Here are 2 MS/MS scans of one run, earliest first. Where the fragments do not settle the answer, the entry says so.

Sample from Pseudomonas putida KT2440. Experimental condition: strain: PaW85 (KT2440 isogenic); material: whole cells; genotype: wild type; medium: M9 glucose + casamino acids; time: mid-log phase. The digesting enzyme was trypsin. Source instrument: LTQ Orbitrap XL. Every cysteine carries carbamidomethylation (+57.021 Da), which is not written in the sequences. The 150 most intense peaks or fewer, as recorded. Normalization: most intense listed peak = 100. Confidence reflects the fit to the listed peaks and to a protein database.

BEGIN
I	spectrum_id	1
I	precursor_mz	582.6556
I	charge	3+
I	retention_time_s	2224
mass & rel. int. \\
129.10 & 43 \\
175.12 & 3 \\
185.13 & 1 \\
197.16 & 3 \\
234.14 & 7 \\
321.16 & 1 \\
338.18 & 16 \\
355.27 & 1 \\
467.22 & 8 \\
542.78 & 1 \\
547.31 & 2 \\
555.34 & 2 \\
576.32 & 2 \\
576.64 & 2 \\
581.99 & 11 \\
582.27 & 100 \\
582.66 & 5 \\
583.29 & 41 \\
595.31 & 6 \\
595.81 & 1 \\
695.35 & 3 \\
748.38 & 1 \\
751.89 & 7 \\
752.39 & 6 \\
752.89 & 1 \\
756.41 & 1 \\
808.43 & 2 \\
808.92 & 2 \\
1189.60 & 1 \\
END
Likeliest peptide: LLQVTMREPEALSTR picked at isotope +2
Assignment confidence: 35%
Peak assignments: y1 (175.12), b5 (555.34), prec-NH3³⁺ (576.32), prec³⁺ (581.99), y10²⁺ (595.31), y10²⁺ iso1 (595.81), y12²⁺ (695.35), y10 (1189.60)

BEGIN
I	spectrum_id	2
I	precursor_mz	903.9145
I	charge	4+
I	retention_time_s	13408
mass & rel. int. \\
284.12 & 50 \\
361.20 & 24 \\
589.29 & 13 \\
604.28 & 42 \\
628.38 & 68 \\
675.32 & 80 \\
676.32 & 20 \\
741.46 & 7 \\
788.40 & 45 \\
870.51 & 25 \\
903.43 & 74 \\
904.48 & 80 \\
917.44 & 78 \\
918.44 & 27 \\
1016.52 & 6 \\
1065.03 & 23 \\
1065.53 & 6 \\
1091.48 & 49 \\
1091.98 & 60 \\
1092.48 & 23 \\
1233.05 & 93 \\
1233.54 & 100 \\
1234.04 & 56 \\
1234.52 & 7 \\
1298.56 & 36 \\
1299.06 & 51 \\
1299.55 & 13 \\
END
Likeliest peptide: AIYWN(-nh3)DDDKGTTYREEEIPADMVELANEWR
Assignment confidence: 25%
Peak assignments: internal PAD (284.12), y2 (361.20), y4 (604.28), y5 (675.32), y5 iso1 (676.32), y6 (788.40), y7 (917.44), y7 iso1 (918.44), y8 (1016.52)